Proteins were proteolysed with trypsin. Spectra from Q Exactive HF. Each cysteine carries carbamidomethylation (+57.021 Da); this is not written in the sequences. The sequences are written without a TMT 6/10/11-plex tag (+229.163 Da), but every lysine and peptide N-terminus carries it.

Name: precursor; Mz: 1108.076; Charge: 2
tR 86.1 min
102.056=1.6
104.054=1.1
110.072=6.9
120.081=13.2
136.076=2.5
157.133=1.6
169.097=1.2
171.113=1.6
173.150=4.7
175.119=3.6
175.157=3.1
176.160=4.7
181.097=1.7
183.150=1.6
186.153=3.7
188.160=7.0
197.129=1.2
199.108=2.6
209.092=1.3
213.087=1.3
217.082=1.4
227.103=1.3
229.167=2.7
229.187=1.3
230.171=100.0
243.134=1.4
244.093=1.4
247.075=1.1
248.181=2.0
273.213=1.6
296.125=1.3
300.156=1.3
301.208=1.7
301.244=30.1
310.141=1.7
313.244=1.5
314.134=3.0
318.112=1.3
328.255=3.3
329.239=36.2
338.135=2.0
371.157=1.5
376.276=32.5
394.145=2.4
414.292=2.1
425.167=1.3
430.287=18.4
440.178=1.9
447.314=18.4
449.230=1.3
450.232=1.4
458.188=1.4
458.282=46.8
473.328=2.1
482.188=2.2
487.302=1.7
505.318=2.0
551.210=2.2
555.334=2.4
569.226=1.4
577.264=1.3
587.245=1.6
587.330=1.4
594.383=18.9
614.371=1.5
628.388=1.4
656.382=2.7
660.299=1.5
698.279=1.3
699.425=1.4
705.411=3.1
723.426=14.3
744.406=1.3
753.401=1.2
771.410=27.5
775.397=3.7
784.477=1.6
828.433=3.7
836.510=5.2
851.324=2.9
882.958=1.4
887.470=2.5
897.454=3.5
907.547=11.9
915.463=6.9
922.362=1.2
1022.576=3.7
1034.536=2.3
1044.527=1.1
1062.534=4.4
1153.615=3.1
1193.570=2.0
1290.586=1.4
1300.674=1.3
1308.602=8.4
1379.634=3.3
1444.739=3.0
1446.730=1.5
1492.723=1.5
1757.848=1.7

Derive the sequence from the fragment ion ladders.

The precursor sits at m/z 1108.076 with charge 2+, so the neutral mass is 2214.137 Da.

Reading the y ions from the C-terminus, with water plus a proton (19.018) as the start:
y1 376.276: +357.258 = K(+229.16)
y2 447.314: +71.038 = A
y3 594.383: +147.069 = F
y4 723.426: +129.043 = E
y5 836.510: +113.084 = L/I
y6 907.547: +71.037 = A
y7 1022.576: +115.029 = D
y8 1153.615: +131.039 = M
y9 1300.674: +147.059 = F
y11 1444.739: +144.065 = perhaps G + S (order unknown)
MH+ - last y ion: 770.41 = an open gap

Take a proton (1.007) as the start and read the b series from the N-terminus:
b1 329.239: +328.232 = V with the terminal +229.16
b2 458.282: +129.043 = E
b3 555.334: +97.052 = P
b4 656.382: +101.048 = T
b5 771.410: +115.028 = D
b6 828.433: +57.023 = G
b7 915.463: +87.030 = S
b8 1062.534: +147.071 = F
b9 1193.570: +131.036 = M
b10 1308.602: +115.032 = D
b11 1379.634: +71.032 = A
b12 1492.723: +113.089 = L/I

Answer: the peptide is VEPTDGSFMDAIEFAK, with calculated mass 2214.128 Da. The steps do not tell L from I, so the letters chosen there are not shown by the ladders.

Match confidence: high, 99%
Identified fragments:
* 376.276 = y1 +K
* 447.314 = y2 +A
* 594.383 = y3 +F
* 723.426 = y4 +E
* 836.510 = y5 +I
* 907.547 = y6 +A
* 1022.576 = y7 +D
* 1153.615 = y8 +M
* 1300.674 = y9 +F
* 1444.739 = y11 +GS
* 329.239 = b1 +V
* 458.282 = b2 +E
* 555.334 = b3 +P
* 656.382 = b4 +T
* 771.410 = b5 +D
* 828.433 = b6 +G
* 915.463 = b7 +S
* 1062.534 = b8 +F
* 1193.570 = b9 +M
* 1308.602 = b10 +D
* 1379.634 = b11 +A
* 1492.723 = b12 +I
* 705.411 = y4-18
* 753.401 = b5-18
* 897.454 = b7-18
* 1044.527 = b8-18
* 1290.586 = b10-18
* 301.244 = a1
* 430.287 = a2
* 628.388 = a4
* 887.470 = a7
* 1034.536 = a8
* 171.113 = int. PT-28
* 181.097 = int. PT-18
* 199.108 = int. PT
* 209.092 = int. EP-18
* 217.082 = int. TD
* 227.103 = int. EP
* 243.134 = int. IE
* 247.075 = int. MD
* 296.125 = int. PTD-18
* 300.156 = int. DAI
* 314.134 = int. PTD
* 318.112 = int. MDA
* 371.157 = int. PTDG
* 394.145 = int. FMD
* 458.188 = int. PTDGS
* 102.056 = imm(E)
* 104.054 = imm(M)
* 120.081 = imm(F)
* 230.171 = cleaved tag